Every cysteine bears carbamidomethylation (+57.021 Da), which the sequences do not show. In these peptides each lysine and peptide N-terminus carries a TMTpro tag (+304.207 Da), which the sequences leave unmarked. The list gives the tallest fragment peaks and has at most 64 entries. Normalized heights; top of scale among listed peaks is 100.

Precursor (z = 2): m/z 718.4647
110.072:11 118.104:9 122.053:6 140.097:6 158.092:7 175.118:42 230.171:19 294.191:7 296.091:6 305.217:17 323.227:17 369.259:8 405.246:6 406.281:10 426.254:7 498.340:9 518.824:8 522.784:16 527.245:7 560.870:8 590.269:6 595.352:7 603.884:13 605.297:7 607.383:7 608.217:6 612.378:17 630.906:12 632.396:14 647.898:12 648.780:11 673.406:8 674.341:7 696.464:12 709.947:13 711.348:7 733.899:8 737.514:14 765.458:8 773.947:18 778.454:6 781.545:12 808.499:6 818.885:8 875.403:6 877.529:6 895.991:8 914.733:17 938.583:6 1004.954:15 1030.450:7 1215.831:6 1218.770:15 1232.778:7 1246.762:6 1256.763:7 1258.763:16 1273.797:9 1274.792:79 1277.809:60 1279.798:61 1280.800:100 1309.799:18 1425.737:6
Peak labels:
175.118	y1 +R
498.340	y4 +PII
612.378	y5 +N
737.514	b1 +K
938.583	b3 +SN
158.092	y1-NH3
595.352	y5-NH3
709.947	precursor-NH3++
Shortlist:
1. KSNPIIR, 90%
Mods: only the fixed ones | Formula: C52[13C]14H116N14[15N]4O16 | Calculated mass: 1434.9168 Da | Precursor error: -1.3 ppm | Share of listed intensity explained: 13% | Backbone bonds with an ion: 4 of 6 | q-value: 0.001 | Stretches of unproven order: P4-I6

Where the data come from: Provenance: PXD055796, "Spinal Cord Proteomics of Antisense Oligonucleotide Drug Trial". Taxonomy: Homo sapiens. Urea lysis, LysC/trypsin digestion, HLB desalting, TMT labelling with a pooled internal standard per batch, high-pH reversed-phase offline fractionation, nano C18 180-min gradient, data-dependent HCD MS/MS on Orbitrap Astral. The sample: run type: fraction series; material: spinal cord tissue; extract: high-pH reversed-phase peptide fraction; fraction: 23. Proteins were subjected to digestion with trypsin. Fragmentation by HCD; spectra measured on Orbitrap Astral.